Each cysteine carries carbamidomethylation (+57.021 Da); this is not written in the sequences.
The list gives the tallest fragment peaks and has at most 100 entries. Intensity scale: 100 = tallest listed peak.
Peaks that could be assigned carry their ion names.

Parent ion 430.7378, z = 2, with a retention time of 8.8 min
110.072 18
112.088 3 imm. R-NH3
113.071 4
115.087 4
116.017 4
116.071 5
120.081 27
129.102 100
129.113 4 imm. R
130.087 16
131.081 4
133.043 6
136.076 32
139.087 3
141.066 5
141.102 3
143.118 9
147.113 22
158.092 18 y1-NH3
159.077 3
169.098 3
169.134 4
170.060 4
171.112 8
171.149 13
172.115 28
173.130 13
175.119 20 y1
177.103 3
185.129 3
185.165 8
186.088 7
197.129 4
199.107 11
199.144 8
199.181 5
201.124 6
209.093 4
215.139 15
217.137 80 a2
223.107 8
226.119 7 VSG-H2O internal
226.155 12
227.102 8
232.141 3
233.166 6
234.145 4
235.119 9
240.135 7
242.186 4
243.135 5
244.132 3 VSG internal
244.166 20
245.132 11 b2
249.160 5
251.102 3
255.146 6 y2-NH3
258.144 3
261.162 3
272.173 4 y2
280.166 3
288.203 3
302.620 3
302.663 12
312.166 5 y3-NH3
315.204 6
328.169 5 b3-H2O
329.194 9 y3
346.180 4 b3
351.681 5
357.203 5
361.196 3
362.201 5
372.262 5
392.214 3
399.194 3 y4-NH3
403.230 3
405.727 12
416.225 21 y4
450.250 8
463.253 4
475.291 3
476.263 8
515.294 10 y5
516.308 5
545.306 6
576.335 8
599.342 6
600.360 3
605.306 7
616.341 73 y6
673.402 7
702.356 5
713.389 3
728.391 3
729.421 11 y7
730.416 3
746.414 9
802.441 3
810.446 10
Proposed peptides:
  MITVSGPR (0.99)
Monoisotopic mass: 859.4586 Da | Precursor error: +2.9 ppm | Intensity explained: 30% | Bonds covered: 7 of 7 | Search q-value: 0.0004 | Taxon: Brachypodium distachyon | Precursor neutral mass: 859.461 Da
Likely co-fragmented peptide: NAVVVPHIASASK/3 at m/z 431.58, with 147.113 = y1, 186.088 = b2, 234.145 = y2, 392.214 = y4, 463.253 = y5, 576.335 = y6, 810.446 = y8

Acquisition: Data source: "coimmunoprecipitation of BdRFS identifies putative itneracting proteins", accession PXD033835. Sample organism: Brachypodium distachyon. Digestion of the proteins employed trypsin. Acquisition: HCD on Q Exactive HF.